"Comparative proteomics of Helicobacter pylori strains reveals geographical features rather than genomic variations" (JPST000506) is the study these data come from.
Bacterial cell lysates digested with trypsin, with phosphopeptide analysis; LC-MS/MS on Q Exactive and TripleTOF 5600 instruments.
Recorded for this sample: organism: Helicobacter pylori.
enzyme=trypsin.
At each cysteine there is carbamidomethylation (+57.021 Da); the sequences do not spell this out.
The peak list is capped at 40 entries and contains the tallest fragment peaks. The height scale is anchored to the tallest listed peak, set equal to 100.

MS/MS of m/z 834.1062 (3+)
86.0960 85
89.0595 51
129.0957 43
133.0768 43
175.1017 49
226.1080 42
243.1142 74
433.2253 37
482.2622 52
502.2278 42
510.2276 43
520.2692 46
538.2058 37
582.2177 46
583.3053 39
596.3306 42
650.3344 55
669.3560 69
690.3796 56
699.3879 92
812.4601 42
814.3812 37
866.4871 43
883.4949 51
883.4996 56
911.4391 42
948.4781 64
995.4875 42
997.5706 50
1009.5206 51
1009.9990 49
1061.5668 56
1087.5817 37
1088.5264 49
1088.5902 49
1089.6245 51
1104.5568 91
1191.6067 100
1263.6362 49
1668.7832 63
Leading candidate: CLKPLGITLLEASN[+0.9840]GLEGLEMLK
Chance of being right: 80%
Other possibilities: anything else, 20%
Marked peaks:
86.0960 85 immonium L/I
89.0595 51 n/a
129.0957 43 n/a
133.0768 43 n/a
175.1017 49 n/a
226.1080 42 n/a
243.1142 74 n/a
433.2253 37 n/a
482.2622 52 b_4-NH3
502.2278 42 n/a
510.2276 43 n/a
520.2692 46 y_4
538.2058 37 n/a
582.2177 46 n/a
583.3053 39 n/a
596.3306 42 n/a
650.3344 55 n/a
669.3560 69 b_6
690.3796 56 y_6
699.3879 92 n/a
812.4601 42 n/a
814.3812 37 n/a
866.4871 43 b_8-NH3
883.4949 51 n/a
883.4996 56 b_8
911.4391 42 n/a
948.4781 64 n/a
995.4875 42 n/a
997.5706 50 n/a
1009.5206 51 n/a
1009.9990 49 n/a
1061.5668 56 n/a
1087.5817 37 n/a
1088.5264 49 n/a
1088.5902 49 n/a
1089.6245 51 n/a
1104.5568 91 y_10
1191.6067 100 y_11
1263.6362 49 n/a
1668.7832 63 n/a